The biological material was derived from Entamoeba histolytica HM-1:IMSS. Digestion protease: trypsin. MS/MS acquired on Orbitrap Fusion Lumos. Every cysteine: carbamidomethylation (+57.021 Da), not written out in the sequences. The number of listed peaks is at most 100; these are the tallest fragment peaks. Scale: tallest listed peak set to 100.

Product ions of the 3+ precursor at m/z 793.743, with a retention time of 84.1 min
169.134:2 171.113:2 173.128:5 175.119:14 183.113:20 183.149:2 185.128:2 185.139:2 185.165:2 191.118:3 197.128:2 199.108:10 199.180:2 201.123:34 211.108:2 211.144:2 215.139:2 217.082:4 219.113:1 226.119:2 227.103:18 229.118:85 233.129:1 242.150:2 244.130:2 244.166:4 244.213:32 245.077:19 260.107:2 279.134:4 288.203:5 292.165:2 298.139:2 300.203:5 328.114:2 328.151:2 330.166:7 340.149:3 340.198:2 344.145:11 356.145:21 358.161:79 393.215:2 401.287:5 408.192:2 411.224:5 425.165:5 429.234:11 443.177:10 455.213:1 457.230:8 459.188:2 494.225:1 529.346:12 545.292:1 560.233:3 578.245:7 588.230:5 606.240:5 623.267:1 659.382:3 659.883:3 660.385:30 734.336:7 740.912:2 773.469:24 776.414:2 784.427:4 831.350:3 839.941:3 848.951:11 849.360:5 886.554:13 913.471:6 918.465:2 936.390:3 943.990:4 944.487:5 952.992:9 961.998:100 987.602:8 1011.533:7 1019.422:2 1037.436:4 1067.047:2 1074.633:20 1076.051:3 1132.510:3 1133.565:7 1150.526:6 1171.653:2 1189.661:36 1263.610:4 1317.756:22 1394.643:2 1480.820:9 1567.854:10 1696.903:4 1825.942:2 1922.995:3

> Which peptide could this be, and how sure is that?
LDEVPEESYKDSTLIMQLLR [very high, 99%]

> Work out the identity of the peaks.
y16 2+	961.998
b2	229.118
b3	358.161
y10	1189.661
a2	201.123
y5	660.385
y6	773.469
y11	1317.756
PEE internal	356.145
y9	1074.633
DE internal	245.077
PE internal	227.103
y1	175.119
y7	886.554
y4	529.346
y14 2+	848.951
DEV internal	344.145
a4	429.234
y13	1567.854
PEES internal	443.177
PE-CO internal	199.108
y12	1480.820
y16-H2O 2+	952.992
y8	987.602
b4	457.230
a3	330.166
y19 2+	1133.565
y17 2+	1011.533
PEESYK internal	734.336
y15 2+	913.471
PEESY internal	606.240
y2	288.203
y3	401.287
y14	1696.903
y13 2+	784.427
ES internal	217.082
y18 2+	1076.051
y14-H2O 2+	839.941
b3-H2O	340.149
y11 2+ M+1	659.883
y11 2+	659.382
y16	1922.995
y12 2+	740.912
VP-CO internal	169.134
QL internal	242.150
YK internal	292.165
y18-H2O 2+	1067.047
y15	1825.942
y10-H2O	1171.653
TL internal	215.139
b2-H2O	211.108
MQ internal	260.107
KD internal	244.130
VP internal	197.128
SYKD internal	494.225
EVPE internal	455.213

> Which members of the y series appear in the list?
y1, y2, y3, y4, y5, y6, y7, y8, y9, y10, y11, y12, y13, y14, y15, y16, y17, y18 and y19.

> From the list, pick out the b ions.
b2, b3 and b4.

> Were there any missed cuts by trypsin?
Missed cleavage count: 1; located after K10.

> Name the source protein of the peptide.
14-3-3 protein 2 (EHI_098280, P42649), residues 205 to 224.